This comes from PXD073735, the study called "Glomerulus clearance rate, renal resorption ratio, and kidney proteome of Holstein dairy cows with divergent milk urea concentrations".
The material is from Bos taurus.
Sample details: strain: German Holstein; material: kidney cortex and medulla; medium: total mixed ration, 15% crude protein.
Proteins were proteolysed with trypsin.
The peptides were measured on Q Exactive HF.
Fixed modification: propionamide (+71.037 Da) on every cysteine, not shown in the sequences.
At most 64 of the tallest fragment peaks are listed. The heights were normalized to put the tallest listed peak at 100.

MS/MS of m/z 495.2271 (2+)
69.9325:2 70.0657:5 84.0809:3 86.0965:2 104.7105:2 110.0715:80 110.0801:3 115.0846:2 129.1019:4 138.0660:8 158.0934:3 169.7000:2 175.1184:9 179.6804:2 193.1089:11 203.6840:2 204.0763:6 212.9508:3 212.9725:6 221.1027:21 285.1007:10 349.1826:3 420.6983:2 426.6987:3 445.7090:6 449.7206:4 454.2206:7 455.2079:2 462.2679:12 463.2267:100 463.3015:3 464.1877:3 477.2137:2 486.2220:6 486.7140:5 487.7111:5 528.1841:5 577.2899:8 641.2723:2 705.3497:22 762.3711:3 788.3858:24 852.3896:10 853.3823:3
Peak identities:
mz,ion
86.0965,immonium L/I
110.0715,immonium H
158.0934,y1-NH3
175.1184,y1
221.1027,b2-CH4SO
285.1007,b2
349.1826,y3
426.6987,y7^2+
462.2679,y4
463.2267,parent-CH4SO^2+
464.1877,b4-CH4SO
486.2220,parent-H2O^2+
486.7140,parent-NH3^2+
528.1841,b4
577.2899,y5
641.2723,b5
705.3497,y6
788.3858,y7-CH4SO
852.3896,y7
Possible peptides:
1. HM(+15.99)QDLSSR (confidence 99%)
PTMs: oxidation on M2
Molecular formula: C38H64N14O15S
Monoisotopic mass: 988.4396 Da
Error: +0.0 ppm
Matched intensity: 77%
Taxon: Bos taurus
Neutral mass: 988.440 Da
Stretches of unproven order: none